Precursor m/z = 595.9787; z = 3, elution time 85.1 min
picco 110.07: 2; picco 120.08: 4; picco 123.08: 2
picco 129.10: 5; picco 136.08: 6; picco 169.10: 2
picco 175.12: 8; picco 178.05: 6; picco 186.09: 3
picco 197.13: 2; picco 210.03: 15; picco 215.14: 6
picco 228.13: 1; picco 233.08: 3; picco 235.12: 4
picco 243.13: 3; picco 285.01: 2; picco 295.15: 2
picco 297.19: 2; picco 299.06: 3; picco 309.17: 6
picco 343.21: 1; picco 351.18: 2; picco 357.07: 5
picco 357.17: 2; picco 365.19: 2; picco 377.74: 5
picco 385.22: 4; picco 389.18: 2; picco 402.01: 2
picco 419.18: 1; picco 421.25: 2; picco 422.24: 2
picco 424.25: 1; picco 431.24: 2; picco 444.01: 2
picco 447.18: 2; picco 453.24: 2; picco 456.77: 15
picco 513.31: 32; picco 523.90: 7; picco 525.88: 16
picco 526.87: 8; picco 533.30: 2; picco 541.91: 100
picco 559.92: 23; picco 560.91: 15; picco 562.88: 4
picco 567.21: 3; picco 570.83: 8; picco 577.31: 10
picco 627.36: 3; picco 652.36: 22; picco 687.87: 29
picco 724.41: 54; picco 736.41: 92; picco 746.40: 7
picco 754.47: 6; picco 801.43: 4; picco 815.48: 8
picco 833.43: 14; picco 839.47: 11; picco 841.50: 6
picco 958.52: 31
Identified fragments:
175.12 → y1 +R
754.47 → y7
377.74 → y7 2+
841.50 → y8 +S
421.25 → y8 2+
513.31 → y10 2+ +AL
570.83 → y11 2+ +D
652.36 → y12 2+ +Y
687.87 → y13 2+ +A
736.41 → y14 2+ +P
186.09 → b3 +GGA
424.25 → int PLAAA
136.08 → Y immonium
Top candidate: GGAEPAYDALSPLAAARR [near certain]
Modifications: none
Calculated monoisotopic mass: 1784.9169 Da
Matched intensity: 33%
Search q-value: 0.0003
Source protein: protein-S-isoprenylcysteine alpha-carbonyl methylesterase (CHLRE_02g119050v5, A0A2K3E3N0)
Residues: 405-422
Protein's organism: Chlamydomonas reinhardtii
Precursor neutral mass: 1784.914 Da
Order not fixed by the main ion series: G1-A3, A9-L10, P12-R17
Probably mixed in: LDLKPGAGSFAAGAVAPHPGINPAR (4+, m/z 596.83): y3 343.21, y6 627.36, y7 724.41, b9 839.47, y9 958.52

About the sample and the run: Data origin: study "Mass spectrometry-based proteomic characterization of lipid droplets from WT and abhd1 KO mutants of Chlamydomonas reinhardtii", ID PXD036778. Organism(s): Chlamydomonas reinhardtii. Recorded for this sample: material: isolated lipid droplets; treatment: nitrogen starvation; genotype: wild type. The digesting enzyme was trypsin. Spectrometer: Q Exactive HF.